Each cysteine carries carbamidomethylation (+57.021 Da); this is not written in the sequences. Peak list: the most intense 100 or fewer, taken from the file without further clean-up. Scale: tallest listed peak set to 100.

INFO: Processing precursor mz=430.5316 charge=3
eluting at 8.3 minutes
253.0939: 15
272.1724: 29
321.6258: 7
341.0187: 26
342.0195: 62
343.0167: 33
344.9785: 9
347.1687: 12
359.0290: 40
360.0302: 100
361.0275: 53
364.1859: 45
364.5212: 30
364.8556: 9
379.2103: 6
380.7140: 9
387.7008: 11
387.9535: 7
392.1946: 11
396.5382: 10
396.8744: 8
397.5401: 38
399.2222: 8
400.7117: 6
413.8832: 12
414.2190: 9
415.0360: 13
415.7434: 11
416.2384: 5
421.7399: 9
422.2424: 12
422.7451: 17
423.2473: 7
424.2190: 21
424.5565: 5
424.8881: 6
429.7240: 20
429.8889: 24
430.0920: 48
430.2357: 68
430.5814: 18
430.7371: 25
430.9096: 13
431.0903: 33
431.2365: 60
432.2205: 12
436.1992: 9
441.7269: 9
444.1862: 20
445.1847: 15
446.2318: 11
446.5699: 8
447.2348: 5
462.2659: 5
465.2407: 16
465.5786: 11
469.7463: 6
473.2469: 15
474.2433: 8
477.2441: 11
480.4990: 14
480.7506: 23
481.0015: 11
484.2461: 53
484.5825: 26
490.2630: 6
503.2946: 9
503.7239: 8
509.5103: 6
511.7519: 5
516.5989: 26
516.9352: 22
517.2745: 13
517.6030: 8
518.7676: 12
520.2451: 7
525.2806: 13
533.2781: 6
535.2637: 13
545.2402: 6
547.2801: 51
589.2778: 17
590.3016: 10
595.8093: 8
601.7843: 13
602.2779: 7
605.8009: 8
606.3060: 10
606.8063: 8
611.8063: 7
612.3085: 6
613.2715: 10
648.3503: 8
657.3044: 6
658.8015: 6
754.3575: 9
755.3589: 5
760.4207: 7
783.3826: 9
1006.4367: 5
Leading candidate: DHHDHLVCTR
Estimated confidence: high, 90%
Mods: only the fixed ones
Calculated mass: 1288.5731 Da
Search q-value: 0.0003
Protein match: Ferric uptake regulation protein (MXAN_3702, Q1D635)
Location: 112-121
Residues whose order the peaks leave open: D1-H2, H3-H5, C8-R10
Fragment matches:
b2 253.09
b5^2+ 321.63
y3 436.20
y4 535.26
y5 648.35

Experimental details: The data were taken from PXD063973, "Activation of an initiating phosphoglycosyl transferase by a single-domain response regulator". Organism of origin: Myxococcus xanthus DK 1622. Sample details: strain: DK1622 background; material: cells. Cleaved with trypsin. Mass spectrometer: Orbitrap Exploris 480. Fragmentation method: HCD.